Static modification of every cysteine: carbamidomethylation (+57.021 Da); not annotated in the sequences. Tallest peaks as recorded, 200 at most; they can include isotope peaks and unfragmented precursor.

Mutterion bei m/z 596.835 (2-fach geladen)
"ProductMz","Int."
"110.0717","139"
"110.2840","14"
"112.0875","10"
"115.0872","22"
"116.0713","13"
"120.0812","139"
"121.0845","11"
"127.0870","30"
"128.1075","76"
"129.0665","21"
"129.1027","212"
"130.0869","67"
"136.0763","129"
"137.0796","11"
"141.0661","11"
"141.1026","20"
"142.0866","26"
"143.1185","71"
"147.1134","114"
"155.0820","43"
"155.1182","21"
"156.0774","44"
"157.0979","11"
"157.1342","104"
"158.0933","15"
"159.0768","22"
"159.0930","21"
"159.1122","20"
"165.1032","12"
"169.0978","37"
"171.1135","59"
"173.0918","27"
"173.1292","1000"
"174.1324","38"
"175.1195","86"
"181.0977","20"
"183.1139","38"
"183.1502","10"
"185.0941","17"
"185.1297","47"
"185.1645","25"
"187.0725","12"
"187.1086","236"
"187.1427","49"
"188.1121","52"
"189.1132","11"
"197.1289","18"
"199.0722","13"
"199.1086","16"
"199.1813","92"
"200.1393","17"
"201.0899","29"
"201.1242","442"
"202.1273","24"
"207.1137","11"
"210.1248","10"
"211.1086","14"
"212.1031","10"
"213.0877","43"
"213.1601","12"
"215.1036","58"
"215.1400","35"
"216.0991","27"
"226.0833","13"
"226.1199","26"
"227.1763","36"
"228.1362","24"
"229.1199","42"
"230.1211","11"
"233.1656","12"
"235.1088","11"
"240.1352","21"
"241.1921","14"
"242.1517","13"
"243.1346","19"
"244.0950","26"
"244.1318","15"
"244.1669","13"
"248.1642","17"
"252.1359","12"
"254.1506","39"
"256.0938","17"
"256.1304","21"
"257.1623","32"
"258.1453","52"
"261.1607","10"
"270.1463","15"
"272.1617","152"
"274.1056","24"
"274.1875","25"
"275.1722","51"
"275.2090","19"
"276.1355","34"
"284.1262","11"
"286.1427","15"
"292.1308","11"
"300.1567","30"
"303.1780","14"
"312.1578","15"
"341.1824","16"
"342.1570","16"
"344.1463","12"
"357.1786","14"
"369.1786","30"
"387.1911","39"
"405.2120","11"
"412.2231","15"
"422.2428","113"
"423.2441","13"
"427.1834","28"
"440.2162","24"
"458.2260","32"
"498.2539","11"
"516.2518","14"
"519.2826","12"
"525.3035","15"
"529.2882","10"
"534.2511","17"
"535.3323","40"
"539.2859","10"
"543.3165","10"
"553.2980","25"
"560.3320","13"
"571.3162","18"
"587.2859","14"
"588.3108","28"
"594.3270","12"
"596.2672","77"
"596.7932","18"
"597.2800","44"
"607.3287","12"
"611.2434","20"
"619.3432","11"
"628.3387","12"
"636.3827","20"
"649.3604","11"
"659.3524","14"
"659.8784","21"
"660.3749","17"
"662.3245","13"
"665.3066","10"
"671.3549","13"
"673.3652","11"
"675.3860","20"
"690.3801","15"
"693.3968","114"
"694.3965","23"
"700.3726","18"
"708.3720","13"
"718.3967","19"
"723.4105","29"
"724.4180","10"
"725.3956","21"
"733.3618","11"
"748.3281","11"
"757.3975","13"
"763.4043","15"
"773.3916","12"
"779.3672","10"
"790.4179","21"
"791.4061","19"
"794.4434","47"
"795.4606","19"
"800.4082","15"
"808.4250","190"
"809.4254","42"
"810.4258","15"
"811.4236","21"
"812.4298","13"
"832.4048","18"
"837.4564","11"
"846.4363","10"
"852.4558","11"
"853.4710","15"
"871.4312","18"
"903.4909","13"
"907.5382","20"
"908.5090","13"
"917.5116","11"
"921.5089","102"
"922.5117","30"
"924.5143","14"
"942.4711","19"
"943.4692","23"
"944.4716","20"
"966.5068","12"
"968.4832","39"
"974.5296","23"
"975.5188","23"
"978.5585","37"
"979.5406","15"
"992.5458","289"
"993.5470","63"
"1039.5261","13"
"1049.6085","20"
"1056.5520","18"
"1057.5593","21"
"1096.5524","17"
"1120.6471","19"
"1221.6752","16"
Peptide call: TVALDGTLFQK
Match confidence: 99%
Alternatives: n/a
PTMs: none
Formula: C54H89N13O17
Calculated mass: 1191.6499 Da
Source protein: Structural maintenance of chromosomes protein 1A (SMC1A, Q14683)
Location: 638-648
Organism: Homo sapiens
Annotation:
mz,ion
120.0812,immonium F
121.0845,immonium F 13C
129.1027,y1-H2O
130.0869,y1-NH3
141.0661,internal GT-H2O
143.1185,internal VA-CO
147.1134,y1
157.1342,internal AL-CO
159.0768,internal GT
171.1135,internal VA
173.1292,a2
174.1324,a2 13C
183.1139,b2-H2O
185.1297,internal AL
197.1289,internal TL-H2O
201.1242,b2
202.1273,b2 13C
215.1400,internal TL
229.1199,internal LD
230.1211,internal LD 13C
233.1656,internal LF-CO
244.1669,a3
254.1506,b3-H2O
256.0938,internal DGT-H2O
257.1623,y2-H2O
258.1453,y2-NH3
261.1607,internal LF
272.1617,b3
274.1056,internal DGT
275.1722,y2
276.1355,internal FQ
286.1427,internal LDG
300.1567,internal ALD
357.1786,internal ALDG
387.1911,internal LDGT
405.2120,y3-NH3
422.2428,y3
423.2441,y3 13C
535.3323,y4
539.2859,b6-H2O
619.3432,y5-NH3
675.3860,y6-H2O
693.3968,y6
694.3965,y6 13C
790.4179,y7-H2O
808.4250,y7
809.4254,y7 13C
810.4258,y7 13C2
903.4909,y8-H2O
921.5089,y8
922.5117,y8 13C
974.5296,y9-H2O
975.5188,y9-NH3
992.5458,y9
993.5470,y9 13C

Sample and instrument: The sample was prepared from Homo sapiens. Sample details: material: integrin adhesion complexes from keratinocytes; time: 72 h culture; extract: DTBP-crosslinked integrin adhesion complex isolation, in-gel trypsin digestion. Protease: trypsin. Note that the instrument was Q Exactive HF.